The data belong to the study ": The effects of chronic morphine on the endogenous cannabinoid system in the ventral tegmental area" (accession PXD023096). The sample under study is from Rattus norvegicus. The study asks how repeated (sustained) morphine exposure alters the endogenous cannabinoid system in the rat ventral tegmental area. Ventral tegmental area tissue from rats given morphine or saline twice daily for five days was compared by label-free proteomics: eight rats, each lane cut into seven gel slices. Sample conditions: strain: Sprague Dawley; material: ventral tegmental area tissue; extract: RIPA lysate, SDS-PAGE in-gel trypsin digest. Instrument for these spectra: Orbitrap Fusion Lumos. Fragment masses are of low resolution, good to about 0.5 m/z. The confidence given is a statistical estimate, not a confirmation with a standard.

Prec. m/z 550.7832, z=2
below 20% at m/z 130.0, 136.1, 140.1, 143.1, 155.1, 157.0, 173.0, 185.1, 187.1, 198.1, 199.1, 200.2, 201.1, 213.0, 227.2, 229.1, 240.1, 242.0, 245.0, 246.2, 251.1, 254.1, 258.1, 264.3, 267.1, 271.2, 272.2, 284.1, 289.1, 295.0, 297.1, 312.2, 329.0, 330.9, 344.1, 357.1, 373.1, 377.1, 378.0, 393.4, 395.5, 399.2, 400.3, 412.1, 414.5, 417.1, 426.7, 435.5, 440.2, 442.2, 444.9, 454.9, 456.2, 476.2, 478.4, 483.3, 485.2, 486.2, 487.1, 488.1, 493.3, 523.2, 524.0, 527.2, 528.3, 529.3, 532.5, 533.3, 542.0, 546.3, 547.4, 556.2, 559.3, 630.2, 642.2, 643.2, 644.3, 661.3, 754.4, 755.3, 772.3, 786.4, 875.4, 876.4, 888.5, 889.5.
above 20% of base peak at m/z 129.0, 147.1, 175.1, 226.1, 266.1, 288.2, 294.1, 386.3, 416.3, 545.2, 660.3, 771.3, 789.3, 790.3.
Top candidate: (-17.03)-QTVEDEKLR
Certainty: 0.99
Calculated monoisotopic mass: 1099.5510 Da
Intensity explained: 44%
Cleavages seen: 7 of 8
Protein's organism: Rattus norvegicus
Observed mass: 1099.552 Da
What each peak is:
- 157.0: y1-H2O+
- 175.1: y1+
- 185.1: a2+
- 213.0: b2+
- 271.2: y2-NH3+
- 284.1: a3+
- 288.2: y2+
- 294.1: b3-H2O+
- 312.2: b3+
- 330.9: y5++
- 399.2: y3-NH3+
- 416.3: y3+
- 417.1: y3+ 13C
- 444.9: y7++
- 542.0: precursor-H2O++
- 545.2: y4+
- 546.3: y4+ 13C
- 556.2: b5+
- 660.3: y5+
- 661.3: y5+ 13C
- 789.3: y6+
- 790.3: y6+ 13C
- 888.5: y7+
- 889.5: y7+ 13C